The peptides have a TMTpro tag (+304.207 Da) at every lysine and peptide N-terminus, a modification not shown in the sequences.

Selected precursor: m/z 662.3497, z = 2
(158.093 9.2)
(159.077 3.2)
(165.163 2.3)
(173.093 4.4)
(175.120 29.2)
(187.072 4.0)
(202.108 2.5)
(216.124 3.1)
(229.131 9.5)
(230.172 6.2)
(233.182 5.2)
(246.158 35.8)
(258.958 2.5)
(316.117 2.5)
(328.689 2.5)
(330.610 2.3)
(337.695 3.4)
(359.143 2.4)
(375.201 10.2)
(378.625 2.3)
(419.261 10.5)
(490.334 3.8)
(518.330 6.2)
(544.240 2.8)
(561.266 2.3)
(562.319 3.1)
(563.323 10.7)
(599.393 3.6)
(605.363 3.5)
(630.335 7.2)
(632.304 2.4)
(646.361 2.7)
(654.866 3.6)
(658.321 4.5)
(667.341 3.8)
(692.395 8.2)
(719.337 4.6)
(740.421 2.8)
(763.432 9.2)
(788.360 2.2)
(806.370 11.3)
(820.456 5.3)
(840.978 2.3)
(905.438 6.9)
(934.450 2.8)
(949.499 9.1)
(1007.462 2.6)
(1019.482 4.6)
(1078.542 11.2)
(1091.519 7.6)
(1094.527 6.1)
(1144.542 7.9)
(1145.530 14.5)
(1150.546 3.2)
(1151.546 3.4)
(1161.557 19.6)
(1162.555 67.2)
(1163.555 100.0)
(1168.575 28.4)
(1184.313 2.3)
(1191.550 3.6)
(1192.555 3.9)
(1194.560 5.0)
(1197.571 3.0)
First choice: NVSSAGEEAR
Conf.: secure, 99%
Modifications: only the fixed ones
Theoretical neutral mass: 1322.6751 Da
Intensity explained: 34%
Assignments: y(1) (175.120); y(2) (246.158); y(3) (375.201); y(5) (561.266); y(6) (632.304); y(7) (719.337); y(8) (806.370); y(9) (905.438); b(1) (419.261); b(2) (518.330); b(3) (605.363); b(4) (692.395); b(5) (763.432); b(6) (820.456); b(7) (949.499); b(8) (1078.542); y(1)-NH3 (158.093); y(2)-NH3 (229.131); y(5)-NH3 (544.240); y(8)-H2O (788.360); a(2) (490.334); GEE internal (316.117)

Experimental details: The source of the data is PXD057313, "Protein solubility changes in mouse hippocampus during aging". The specimen is from Mus musculus. Conditions of this sample: run type: fraction series; material: hippocampus; fraction: 20. Protein cleavage by trypsin. Fragmentation: HCD; instrument: Orbitrap Exploris 480.